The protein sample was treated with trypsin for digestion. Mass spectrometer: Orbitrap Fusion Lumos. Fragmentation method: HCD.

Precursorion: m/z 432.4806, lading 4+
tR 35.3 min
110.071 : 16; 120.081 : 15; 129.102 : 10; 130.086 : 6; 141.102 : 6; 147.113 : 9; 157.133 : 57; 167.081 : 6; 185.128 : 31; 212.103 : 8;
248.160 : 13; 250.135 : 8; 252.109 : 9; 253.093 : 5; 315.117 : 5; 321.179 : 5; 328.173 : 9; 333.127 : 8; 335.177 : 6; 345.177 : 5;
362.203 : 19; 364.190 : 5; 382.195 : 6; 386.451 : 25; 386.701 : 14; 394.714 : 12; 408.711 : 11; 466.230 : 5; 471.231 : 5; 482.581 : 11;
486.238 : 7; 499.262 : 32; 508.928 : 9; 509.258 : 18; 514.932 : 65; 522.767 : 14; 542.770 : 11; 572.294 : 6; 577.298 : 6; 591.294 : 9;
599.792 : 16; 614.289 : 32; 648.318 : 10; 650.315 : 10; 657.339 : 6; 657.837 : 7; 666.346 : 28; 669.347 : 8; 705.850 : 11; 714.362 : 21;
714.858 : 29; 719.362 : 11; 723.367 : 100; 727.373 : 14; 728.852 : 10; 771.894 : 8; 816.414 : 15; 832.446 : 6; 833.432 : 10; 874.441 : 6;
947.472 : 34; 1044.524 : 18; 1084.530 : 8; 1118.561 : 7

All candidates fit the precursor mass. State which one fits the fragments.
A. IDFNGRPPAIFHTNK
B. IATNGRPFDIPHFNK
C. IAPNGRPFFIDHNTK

Final answer: C, IAPNGRPFFIDHNTK. b and y ion matches: 4 for A, 5 for B and 16 for C.

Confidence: confident
Peak annotations: {"110.071": "imm(H)", "120.081": "imm(F)", "129.102": "y1-H2O", "130.086": "y1-NH3", "147.113": "y1", "157.133": "a2", "185.128": "b2", "212.103": "PN internal", "248.160": "y2", "250.135": "y4^2", "252.109": "HN internal", "253.093": "DH internal", "328.173": "NGR internal", "345.177": "y3-NH3", "362.203": "y3", "364.190": "y6^2", "386.451": "y13^4", "386.701": "y13^4 isotope", "482.581": "y12^3", "499.262": "y4", "514.932": "y13^3", "614.289": "y5", "657.339": "y11-H2O^2", "657.837": "y11-NH3^2", "666.346": "y11^2", "669.347": "PNGRPF internal", "714.362": "y12-H2O^2", "714.858": "y12-NH3^2", "723.367": "y12^2", "727.373": "y6", "771.894": "y13^2", "874.441": "y7", "1118.561": "y9"}